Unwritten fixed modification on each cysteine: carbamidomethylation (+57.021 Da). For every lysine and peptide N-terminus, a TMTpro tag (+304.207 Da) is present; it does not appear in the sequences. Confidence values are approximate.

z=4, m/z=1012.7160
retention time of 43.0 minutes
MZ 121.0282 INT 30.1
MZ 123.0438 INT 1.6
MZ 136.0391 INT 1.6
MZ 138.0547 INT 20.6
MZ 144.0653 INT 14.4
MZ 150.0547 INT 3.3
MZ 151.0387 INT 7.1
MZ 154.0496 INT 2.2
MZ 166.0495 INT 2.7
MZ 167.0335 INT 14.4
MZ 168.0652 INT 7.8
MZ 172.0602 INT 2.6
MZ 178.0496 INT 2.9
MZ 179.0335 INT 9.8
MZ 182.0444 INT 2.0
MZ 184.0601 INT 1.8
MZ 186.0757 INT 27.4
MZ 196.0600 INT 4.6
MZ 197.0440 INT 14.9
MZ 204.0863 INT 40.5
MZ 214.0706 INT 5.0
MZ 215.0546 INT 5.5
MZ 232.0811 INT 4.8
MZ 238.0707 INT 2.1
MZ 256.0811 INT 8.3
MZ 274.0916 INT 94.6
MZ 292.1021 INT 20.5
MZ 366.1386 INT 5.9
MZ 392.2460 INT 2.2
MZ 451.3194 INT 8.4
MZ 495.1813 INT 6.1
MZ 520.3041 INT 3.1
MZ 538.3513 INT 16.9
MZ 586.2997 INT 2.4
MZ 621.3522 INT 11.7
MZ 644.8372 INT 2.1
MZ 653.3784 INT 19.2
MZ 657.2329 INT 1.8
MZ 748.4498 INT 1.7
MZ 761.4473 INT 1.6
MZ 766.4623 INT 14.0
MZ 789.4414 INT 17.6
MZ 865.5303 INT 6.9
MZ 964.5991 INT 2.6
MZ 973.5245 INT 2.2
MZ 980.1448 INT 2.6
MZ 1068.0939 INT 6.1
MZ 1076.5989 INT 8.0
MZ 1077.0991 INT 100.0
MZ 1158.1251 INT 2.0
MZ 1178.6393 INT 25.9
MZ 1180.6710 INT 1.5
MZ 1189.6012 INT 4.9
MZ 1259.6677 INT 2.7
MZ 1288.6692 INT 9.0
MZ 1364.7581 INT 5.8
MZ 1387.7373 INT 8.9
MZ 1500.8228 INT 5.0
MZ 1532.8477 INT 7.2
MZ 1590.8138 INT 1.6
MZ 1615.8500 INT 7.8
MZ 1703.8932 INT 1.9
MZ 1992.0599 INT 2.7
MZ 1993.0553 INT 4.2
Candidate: SQTPAPSSEVVLDSK and O-linked sugar of composition HexNAc2Hex2NeuAc4 (+1894.646 Da), position not fixed by the fragments (0.90)
Neutral mass: 4046.835 Da
Annotated peaks:
MZ 121.0282 INT 30.1 = unknown
MZ 123.0438 INT 1.6 = unknown
MZ 136.0391 INT 1.6 = unknown
MZ 138.0547 INT 20.6 = ox HexNAc fragment
MZ 144.0653 INT 14.4 = ox HexNAc fragment
MZ 150.0547 INT 3.3 = unknown
MZ 151.0387 INT 7.1 = unknown
MZ 154.0496 INT 2.2 = unknown
MZ 166.0495 INT 2.7 = unknown
MZ 167.0335 INT 14.4 = unknown
MZ 168.0652 INT 7.8 = ox HexNAc-2H2O
MZ 172.0602 INT 2.6 = unknown
MZ 178.0496 INT 2.9 = unknown
MZ 179.0335 INT 9.8 = unknown
MZ 182.0444 INT 2.0 = unknown
MZ 184.0601 INT 1.8 = unknown
MZ 186.0757 INT 27.4 = ox HexNAc-H2O
MZ 196.0600 INT 4.6 = unknown
MZ 197.0440 INT 14.9 = unknown
MZ 204.0863 INT 40.5 = ox HexNAc
MZ 214.0706 INT 5.0 = unknown
MZ 215.0546 INT 5.5 = unknown
MZ 232.0811 INT 4.8 = unknown
MZ 238.0707 INT 2.1 = unknown
MZ 256.0811 INT 8.3 = unknown
MZ 274.0916 INT 94.6 = ox NeuAc-H2O
MZ 292.1021 INT 20.5 = ox NeuAc
MZ 366.1386 INT 5.9 = ox HexHexNAc
MZ 392.2460 INT 2.2 = b1+
MZ 451.3194 INT 8.4 = y1+
MZ 495.1813 INT 6.1 = unknown
MZ 520.3041 INT 3.1 = b2+
MZ 538.3513 INT 16.9 = y2+
MZ 586.2997 INT 2.4 = unknown
MZ 621.3522 INT 11.7 = b3+
MZ 644.8372 INT 2.1 = unknown
MZ 653.3784 INT 19.2 = y3+
MZ 657.2329 INT 1.8 = ox HexHexNAcNeuAc
MZ 748.4498 INT 1.7 = y4-H2O+
MZ 761.4473 INT 1.6 = a5+
MZ 766.4623 INT 14.0 = y4+
MZ 789.4414 INT 17.6 = b5+
MZ 865.5303 INT 6.9 = y5+
MZ 964.5991 INT 2.6 = y6+
MZ 973.5245 INT 2.2 = b7+
MZ 980.1448 INT 2.6 = unknown
MZ 1068.0939 INT 6.1 = unknown
MZ 1076.5989 INT 8.0 = unknown
MZ 1077.0991 INT 100.0 = Y0++
MZ 1158.1251 INT 2.0 = unknown
MZ 1178.6393 INT 25.9 = Y1++
MZ 1180.6710 INT 1.5 = y8+
MZ 1189.6012 INT 4.9 = b9+
MZ 1259.6677 INT 2.7 = unknown
MZ 1288.6692 INT 9.0 = b10+
MZ 1364.7581 INT 5.8 = y10+
MZ 1387.7373 INT 8.9 = b11+
MZ 1500.8228 INT 5.0 = b12+
MZ 1532.8477 INT 7.2 = y12+
MZ 1590.8138 INT 1.6 = unknown
MZ 1615.8500 INT 7.8 = b13+
MZ 1703.8932 INT 1.9 = unknown
MZ 1992.0599 INT 2.7 = unknown
MZ 1993.0553 INT 4.2 = unknown

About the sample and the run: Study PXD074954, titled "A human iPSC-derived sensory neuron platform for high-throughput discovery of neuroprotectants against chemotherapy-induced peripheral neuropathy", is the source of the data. The sample was obtained from Homo sapiens. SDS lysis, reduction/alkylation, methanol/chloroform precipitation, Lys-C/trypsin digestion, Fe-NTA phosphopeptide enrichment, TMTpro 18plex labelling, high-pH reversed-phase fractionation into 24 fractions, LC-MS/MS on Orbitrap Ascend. Sample details: run type: fraction series; extract: Fe-NTA phosphopeptide enrichment; fraction: 7. The digest was prepared with trypsin. These are HCD spectra acquired on Orbitrap Ascend.